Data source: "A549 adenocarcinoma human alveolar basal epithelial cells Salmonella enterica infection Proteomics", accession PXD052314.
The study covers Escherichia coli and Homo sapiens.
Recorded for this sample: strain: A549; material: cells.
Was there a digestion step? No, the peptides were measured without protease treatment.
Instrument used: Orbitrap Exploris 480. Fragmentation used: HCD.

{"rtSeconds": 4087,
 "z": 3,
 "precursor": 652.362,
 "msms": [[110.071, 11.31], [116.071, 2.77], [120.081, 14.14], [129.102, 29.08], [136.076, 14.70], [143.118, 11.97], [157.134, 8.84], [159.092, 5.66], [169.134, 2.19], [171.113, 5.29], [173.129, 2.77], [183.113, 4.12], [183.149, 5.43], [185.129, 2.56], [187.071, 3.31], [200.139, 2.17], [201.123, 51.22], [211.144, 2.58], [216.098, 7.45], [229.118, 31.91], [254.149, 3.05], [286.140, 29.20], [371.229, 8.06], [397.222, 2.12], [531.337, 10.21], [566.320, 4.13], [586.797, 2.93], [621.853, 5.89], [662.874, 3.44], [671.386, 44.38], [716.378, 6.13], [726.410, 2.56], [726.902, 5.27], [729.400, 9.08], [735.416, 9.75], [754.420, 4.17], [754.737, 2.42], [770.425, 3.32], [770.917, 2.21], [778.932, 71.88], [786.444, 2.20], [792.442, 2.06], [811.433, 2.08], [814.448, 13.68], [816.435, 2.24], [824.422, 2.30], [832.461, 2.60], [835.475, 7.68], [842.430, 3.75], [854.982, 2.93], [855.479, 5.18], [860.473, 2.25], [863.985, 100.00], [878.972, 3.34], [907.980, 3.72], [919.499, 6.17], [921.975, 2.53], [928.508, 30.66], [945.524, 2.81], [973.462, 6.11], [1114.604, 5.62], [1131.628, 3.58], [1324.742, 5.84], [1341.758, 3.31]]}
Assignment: VEGISQPIWLVSDTRRV (prob. 99%)
Explained intensity: 74%
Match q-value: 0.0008
Observed mass: 1954.064 Da
Order taken from the database: P7-I8, W9-L10, V11-D13, T14-R16
Ions assigned: 531.337 = y4; 832.461 = y7; 1131.628 = y9; 566.320 = y9++; 1341.758 = y11; 671.386 = y11++; 735.416 = y12++; 778.932 = y13++; 835.475 = y14++; 863.985 = y15++; 928.508 = y16++; 229.118 = b2; 286.140 = b3; 919.499 = b16++; 814.448 = y7-H2O; 1114.604 = y9-NH3; 1324.742 = y11-NH3; 662.874 = y11-NH3++; 726.410 = y12-H2O++; 726.902 = y12-NH3++; 770.425 = y13-NH3++; 854.982 = y15-H2O++; 855.479 = y15-NH3++; 201.123 = a2; 143.118 = internal-GI-CO; 171.113 = internal-GI; 183.149 = internal-PI-CO; 187.071 = internal-EG; 211.144 = internal-PI; 216.098 = internal-SQ; 397.222 = internal-PIW; 159.092 = Imm-W